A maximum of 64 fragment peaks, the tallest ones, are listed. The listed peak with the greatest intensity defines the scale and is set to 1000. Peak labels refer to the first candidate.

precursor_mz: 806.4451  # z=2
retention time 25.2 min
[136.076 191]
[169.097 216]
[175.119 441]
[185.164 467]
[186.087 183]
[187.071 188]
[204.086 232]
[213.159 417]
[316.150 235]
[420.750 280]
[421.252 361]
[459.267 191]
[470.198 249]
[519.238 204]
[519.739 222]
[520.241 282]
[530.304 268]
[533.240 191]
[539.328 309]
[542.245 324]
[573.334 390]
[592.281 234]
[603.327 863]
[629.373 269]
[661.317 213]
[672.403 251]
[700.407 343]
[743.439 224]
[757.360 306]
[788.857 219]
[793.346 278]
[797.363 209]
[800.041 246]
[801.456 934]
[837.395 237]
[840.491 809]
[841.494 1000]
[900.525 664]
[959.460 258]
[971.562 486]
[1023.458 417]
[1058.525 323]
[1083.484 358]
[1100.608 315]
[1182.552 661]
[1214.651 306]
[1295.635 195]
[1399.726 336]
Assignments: 175.119 [y_1]; 185.164 [a_2]; 213.159 [b_2]; 459.267 [y_4]; 530.304 [y_5]; 629.373 [y_6]; 700.407 [y_7]; 801.456 [y_8]; 900.525 [y_9]; 971.562 [y_10]; 1100.608 [y_11]; 1214.651 [y_12]; 1399.726 [y_14]
Likeliest peptide: VIGQNEAVTAVANAVR - confident
Formula: C68H118N22O23
Theoretical neutral mass: 1610.8740 Da
Bond coverage: 11 of 15
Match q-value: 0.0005
Order taken from the database: V1-I2, G3-Q4, N13-V15
Probable co-eluting peptide: C[Carbamidomethyl]PDTPANVTVDADGC[Carbamidomethyl]PAVAEVVR [z=3] - 573.334 [y_5]; 672.403 [y_6]; 743.439 [y_7]; 840.491 [y_8]

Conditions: Recorded for this sample: material: biological traces on historical clothing; extract: SDS-PAGE single band, trypsin digest. enzyme=trypsin. Instrument: Orbitrap Astral.